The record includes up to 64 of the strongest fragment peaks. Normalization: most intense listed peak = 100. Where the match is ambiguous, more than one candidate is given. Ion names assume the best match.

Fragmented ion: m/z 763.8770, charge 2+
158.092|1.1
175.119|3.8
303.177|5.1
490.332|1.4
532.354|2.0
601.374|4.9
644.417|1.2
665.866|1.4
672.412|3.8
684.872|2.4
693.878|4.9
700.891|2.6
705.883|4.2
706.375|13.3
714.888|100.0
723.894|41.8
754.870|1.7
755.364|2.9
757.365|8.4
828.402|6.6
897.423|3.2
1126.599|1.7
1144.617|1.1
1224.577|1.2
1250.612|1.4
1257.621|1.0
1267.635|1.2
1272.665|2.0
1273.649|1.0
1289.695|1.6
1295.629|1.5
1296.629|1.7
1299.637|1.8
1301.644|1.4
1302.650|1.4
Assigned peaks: 158.09 y1-17, 175.12 y1, 303.18 y3, 532.35 b2, 601.37 b3-98, 672.41 b4-98, 714.89 precursor-98^2, 754.87 precursor-18^2, 755.36 precursor-17^2, 757.37 y7, 828.40 y8, 897.42 y9-98, 1126.60 b8-98, 1224.58 b8
Likeliest peptide: [+304.2071]-ARS[+79.9663]APPMEGAR (0.99)
Chemical formula: C54[13C]7H105N18[15N]2O21PS | Cleavages seen: 5 of 10 | Source protein: Prostate tumor-overexpressed gene 1 protein (PTOV1, Q86YD1) | Position in protein: 51-61 | Taxon: Homo sapiens | Observed mass: 1525.739 Da | Order not fixed by the main ion series: A1-R2, P5-E8, G9-A10

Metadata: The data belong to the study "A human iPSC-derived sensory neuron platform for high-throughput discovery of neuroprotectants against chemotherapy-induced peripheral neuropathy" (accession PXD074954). The biological material was derived from Homo sapiens. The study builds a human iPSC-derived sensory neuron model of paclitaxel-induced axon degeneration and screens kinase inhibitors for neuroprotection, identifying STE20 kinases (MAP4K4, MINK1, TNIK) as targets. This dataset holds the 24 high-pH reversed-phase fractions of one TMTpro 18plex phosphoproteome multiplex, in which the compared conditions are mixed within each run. The sample: run type: fraction series; extract: Fe-NTA phosphopeptide enrichment; fraction: 9. Protease: trypsin. Acquisition details: instrument Orbitrap Ascend, fragmentation HCD.